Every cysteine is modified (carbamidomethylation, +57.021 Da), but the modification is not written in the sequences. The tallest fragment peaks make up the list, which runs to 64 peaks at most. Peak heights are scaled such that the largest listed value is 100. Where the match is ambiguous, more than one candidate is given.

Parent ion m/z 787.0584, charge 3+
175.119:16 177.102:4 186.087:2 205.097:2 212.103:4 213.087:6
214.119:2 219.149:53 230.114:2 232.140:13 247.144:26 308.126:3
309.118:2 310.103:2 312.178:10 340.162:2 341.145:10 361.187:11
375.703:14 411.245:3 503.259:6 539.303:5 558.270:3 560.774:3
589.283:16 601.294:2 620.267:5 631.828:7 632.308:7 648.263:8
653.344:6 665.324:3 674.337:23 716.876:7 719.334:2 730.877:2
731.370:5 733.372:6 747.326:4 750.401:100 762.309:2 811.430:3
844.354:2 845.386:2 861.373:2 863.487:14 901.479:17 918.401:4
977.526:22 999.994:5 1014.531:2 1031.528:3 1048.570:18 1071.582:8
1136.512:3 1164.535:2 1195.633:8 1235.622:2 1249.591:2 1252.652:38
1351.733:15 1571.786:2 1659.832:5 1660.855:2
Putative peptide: FVNPDQSGYVGFANLPNQVHR
Posterior probability: 99%
Modified residues: none; Elemental formula: C106H155N31O31; Monoisotopic mass: 2358.1505 Da; Precursor error: +1.2 ppm; Share of listed intensity explained: 72%; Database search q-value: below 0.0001; Protein: Septin (DPMN_013762, A0A9D4N610)
Peak assignments: y1 at 175.12, int(GF-CO) at 177.10, int(AN) at 186.09, int(GF) at 205.10, int(NP) at 212.10, int(PD) at 213.09, int(VN) at 214.12, a2 at 219.15, b2 at 247.14, int(SGY) at 308.13, y2 at 312.18, int(PNQ) at 340.16, int(PDQ) at 341.15, b3 at 361.19, y6++ at 375.70, y3 at 411.25, y4 at 539.30, int(PDQSGY) at 648.26, y5 at 653.34, y6-NH3 at 733.37, y6 at 750.40, b8 at 845.39, y7 at 863.49, y8 at 977.53, y18++ at 999.99, y9-NH3 at 1031.53, y9 at 1048.57, b11 at 1164.54, y10 at 1195.63, y11-NH3 at 1235.62, y11 at 1252.65, y12 at 1351.73, y14 at 1571.79

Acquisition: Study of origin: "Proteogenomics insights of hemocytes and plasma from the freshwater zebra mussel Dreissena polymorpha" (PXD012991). organism=Dreissena polymorpha. Proteins were subjected to digestion with trypsin. The measurements were made on Q Exactive.